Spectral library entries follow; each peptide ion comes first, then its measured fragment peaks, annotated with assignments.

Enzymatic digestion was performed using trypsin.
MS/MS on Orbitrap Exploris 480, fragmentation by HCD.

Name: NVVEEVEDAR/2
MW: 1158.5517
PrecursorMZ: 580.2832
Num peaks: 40
110.071 4
120.081 3
127.087 6
129.102 3
136.075 2
141.102 10
147.113 2
157.133 6
158.092 2 y1-NH3
169.097 12
171.149 2
175.119 11 y1
186.115 2
186.124 100 a2
201.123 6 int. VE-CO
214.119 45 b2
229.118 6 int. VE
246.156 43 y2
254.150 2
259.093 2 int. EE
274.119 2
292.129 2
295.176 2 b3-H2O
296.160 2 b3-NH3
313.187 10 b3
358.161 5 int. VEE
361.183 6 y3
408.719 2
490.225 8 y4
561.314 2
589.294 15 y5
636.303 2
700.325 4 y6-H2O
718.336 26 y6
721.353 3
778.869 3
829.367 7 y7-H2O
847.378 54 y7
946.447 81 y8
1055.499 7
Certainty: 0.99

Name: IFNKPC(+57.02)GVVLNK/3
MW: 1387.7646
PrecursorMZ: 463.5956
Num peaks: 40
110.071 12
120.081 67 Imm-F
129.102 100 y1-H2O
130.086 11 y1-NH3
136.075 9
147.113 15 y1
175.119 10
184.108 10
185.165 16 int. VL-CO
188.071 9
201.123 9
209.092 23
213.160 7 int. VL
226.119 35
233.165 28 a2
243.146 14 b2-H2O
244.130 9 y2-NH3
261.157 20 b2
262.119 9 int. FN
374.239 11 y3
386.186 7 int. KPC(+57.02)
414.180 20 int. PC(+57.02)GV
443.745 11 y8 2+
457.720 8
473.308 11 y4
507.792 13 y9 2+
513.248 20 int. PC(+57.02)GVV
514.258 11
523.268 8
538.282 6
587.313 7
587.789 12
626.333 12 int. PC(+57.02)GVVL
629.397 6 y6
638.347 10 y11 2+
644.328 27
789.427 7 y7
869.458 9 y8-NH3
886.481 78 y8
1014.574 6 y9
Certainty: 0.99